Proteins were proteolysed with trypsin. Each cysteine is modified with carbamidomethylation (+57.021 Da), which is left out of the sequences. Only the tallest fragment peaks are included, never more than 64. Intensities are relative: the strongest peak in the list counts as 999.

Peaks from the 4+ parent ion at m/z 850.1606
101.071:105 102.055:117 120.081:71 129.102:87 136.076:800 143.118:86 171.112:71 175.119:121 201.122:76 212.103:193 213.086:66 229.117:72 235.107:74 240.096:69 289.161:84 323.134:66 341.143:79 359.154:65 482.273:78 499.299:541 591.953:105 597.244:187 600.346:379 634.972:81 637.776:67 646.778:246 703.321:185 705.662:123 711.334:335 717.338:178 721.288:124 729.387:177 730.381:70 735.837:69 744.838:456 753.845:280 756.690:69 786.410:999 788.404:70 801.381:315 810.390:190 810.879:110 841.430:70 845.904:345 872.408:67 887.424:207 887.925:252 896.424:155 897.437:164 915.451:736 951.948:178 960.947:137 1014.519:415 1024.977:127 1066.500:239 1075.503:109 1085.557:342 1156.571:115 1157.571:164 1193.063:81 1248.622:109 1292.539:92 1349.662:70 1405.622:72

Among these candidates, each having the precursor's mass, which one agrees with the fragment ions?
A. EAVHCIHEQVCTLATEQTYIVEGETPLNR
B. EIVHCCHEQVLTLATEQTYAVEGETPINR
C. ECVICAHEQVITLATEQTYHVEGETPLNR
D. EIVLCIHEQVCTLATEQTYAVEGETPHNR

B
In terms of matched b and y ions, the counts are 11 for A, 24 for B, 10 for C and 3 for D.

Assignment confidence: confident, 99%
Peak annotations:
* 786.410 = y7+
* 136.076 = Imm-Y
* 915.451 = y8+
* 499.299 = y4+
* 744.838 = b12-H2O++
* 1014.519 = y9+
* 600.346 = y5+
* 845.904 = b14++
* 1085.557 = y10+
* 801.381 = b13-H2O++
* 753.845 = b12++
* 887.925 = b15-H2O++ M+1
* 646.778 = b10++
* 1066.500 = b18-H2O++
* 887.424 = b15-H2O++
* 810.390 = b13++
* 597.244 = b9++
* 703.321 = b11++
* 951.948 = b16-H2O++
* 717.338 = b18+++
* 729.387 = y6+
* 897.437 = y8-H2O+
* 896.424 = b15++
* 960.947 = b16++
* 1024.977 = b17++
* 175.119 = y1+
* 102.055 = a1+
* 1248.622 = y11+
* 1075.503 = b18++
* 101.071 = Imm-Q
* 1292.539 = b10+
* 143.118 = AV-CO internal
* 289.161 = y2+
* 341.143 = TEQ-H2O internal
* 482.273 = y4-NH3+
* 201.122 = VE-CO internal
* 235.107 = YA internal
* 229.117 = VE internal
* 1405.622 = b11+
* 171.112 = AV internal
* 1349.662 = y12+
* 637.776 = b10-H2O++
* 359.154 = TEQ internal